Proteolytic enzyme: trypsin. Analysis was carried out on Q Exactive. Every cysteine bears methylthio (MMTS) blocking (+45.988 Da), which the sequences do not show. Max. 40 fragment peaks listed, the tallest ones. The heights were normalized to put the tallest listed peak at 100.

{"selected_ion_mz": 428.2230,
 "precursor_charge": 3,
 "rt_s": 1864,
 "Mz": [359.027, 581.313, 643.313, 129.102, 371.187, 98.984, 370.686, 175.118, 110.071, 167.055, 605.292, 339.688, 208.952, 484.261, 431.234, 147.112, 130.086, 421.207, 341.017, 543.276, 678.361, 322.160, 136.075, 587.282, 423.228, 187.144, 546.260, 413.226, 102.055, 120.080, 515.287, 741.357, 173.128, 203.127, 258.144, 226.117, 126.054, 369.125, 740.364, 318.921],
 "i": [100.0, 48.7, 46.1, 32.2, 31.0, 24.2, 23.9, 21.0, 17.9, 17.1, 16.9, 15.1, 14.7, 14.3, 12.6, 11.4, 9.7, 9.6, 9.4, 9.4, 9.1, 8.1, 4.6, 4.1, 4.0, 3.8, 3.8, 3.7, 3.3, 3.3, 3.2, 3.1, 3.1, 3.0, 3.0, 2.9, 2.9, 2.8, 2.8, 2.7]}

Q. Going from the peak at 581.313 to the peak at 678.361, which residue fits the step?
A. Measured gap 97.048 versus residue mass 97.053: a match to proline (P).

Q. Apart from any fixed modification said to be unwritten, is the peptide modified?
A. Negative.

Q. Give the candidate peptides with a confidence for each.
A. KYEPSPPATHR
How sure: confident

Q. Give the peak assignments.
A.
102.06: imm. E
110.07: imm. H
136.08: imm. Y
175.12: y1
339.69: y6++
413.23: y3
421.21: b3
484.26: y4
546.26: b10-NH3++
581.31: y5
587.28: b5-H2O
605.29: b5
678.36: y6

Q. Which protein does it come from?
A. Peptidyl-prolyl cis-trans isomerase CPR4 (CPR4, P25334), residues 38 to 48.